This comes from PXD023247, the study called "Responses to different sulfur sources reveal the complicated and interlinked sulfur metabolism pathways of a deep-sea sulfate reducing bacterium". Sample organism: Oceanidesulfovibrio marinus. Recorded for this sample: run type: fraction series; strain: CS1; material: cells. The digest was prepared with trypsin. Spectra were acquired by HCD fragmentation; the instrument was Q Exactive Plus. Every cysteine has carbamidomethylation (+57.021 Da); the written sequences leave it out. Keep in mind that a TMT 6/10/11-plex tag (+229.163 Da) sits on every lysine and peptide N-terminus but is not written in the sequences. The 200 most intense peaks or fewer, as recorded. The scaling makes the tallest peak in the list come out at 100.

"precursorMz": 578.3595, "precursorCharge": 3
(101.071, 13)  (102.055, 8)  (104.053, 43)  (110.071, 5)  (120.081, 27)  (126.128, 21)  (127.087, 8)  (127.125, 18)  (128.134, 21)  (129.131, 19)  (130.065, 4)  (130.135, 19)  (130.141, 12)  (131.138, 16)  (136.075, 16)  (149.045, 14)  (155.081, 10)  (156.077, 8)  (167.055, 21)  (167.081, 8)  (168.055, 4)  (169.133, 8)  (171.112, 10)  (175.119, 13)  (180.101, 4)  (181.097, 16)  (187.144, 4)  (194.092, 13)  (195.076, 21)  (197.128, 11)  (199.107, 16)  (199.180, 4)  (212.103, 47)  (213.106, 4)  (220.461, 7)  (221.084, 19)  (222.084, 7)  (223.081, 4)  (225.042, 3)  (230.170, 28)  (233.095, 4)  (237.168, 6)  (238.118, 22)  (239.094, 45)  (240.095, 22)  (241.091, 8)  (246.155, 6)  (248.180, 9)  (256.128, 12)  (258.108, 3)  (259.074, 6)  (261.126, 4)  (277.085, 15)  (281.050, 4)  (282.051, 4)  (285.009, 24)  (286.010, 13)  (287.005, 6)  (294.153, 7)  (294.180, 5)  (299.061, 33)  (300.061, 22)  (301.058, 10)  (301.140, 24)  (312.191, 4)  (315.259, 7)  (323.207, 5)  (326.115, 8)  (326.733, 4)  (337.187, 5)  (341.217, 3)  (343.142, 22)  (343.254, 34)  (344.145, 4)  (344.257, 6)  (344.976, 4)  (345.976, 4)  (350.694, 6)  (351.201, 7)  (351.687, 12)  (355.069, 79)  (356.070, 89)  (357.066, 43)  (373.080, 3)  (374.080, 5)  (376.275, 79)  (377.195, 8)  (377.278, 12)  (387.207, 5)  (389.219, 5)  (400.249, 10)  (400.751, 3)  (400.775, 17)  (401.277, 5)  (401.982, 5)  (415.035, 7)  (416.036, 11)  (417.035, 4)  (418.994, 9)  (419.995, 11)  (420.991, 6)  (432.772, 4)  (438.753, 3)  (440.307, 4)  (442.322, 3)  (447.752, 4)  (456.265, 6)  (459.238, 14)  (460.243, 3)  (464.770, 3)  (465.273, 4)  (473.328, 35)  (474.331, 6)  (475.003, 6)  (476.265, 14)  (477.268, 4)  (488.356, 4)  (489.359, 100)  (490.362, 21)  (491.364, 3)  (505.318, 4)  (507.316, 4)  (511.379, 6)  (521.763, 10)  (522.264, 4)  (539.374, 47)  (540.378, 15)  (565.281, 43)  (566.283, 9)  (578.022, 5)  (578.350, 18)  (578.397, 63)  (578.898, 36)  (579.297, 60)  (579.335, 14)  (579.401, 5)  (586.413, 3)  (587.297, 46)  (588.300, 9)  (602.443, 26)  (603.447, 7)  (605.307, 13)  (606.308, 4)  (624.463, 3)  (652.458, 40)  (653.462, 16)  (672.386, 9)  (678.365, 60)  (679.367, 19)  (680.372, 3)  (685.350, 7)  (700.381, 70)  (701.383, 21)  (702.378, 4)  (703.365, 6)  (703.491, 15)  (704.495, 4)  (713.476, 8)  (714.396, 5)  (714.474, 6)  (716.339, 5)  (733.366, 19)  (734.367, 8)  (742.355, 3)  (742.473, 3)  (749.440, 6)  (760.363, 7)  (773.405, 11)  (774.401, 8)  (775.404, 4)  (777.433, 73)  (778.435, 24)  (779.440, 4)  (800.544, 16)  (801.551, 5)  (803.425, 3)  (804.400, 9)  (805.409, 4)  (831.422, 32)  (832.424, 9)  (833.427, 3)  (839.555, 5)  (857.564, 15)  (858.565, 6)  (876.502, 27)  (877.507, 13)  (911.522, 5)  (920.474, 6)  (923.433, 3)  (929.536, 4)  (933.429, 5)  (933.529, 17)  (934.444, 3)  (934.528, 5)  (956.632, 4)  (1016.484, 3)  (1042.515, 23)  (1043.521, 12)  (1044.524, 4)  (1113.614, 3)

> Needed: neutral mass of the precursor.
1732.057 Da, obtained as 3 × (m/z − 1.00728).

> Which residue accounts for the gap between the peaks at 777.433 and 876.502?
The step is 99.069; valine (V) has residue mass 99.068 and matches it.

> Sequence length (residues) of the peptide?
The peptide is 12 residues long.

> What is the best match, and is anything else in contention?
GYDIVVGPTILK, 99%

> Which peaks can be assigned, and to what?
{"489.359": "y2", "376.275": "y1", "777.433": "b5", "678.365": "b4", "565.281": "b3", "230.170": "tag ion", "876.502": "b6", "602.443": "y3", "778.435": "b5+i", "238.118": "internal GPT-H2O", "490.362": "y2+i", "128.134": "tag reporter", "126.128": "tag reporter", "679.367": "b4+i", "129.131": "tag reporter", "130.135": "tag reporter", "127.125": "tag reporter", "933.529": "b7", "400.775": "y5^2", "136.075": "imm(Y)", "800.544": "y5", "131.138": "tag reporter", "857.564": "y6", "703.491": "y4", "877.507": "b6+i", "256.128": "internal GPT", "377.278": "y1+i", "130.141": "tag reporter", "566.283": "b3+i", "603.447": "y3+i", "749.440": "a5", "858.565": "y6+i", "801.551": "y5+i", "294.180": "internal PTI-H2O", "401.277": "y5^2+i", "934.528": "b7+i", "839.555": "y6-H2O", "704.495": "y4+i", "312.191": "internal PTI", "956.632": "y7", "779.440": "b5+2i", "680.372": "b4+2i", "491.364": "y2+2i", "1113.614": "b9-H2O"}
Probably mixed in: IPVIM(ox)EAQEVMAR [z=3] - y1 175.119, y2 246.155, y3 377.195, b2 440.307, y4 476.265, b3 539.374, y5 605.307, b4 652.458, y6 733.366, y7 804.400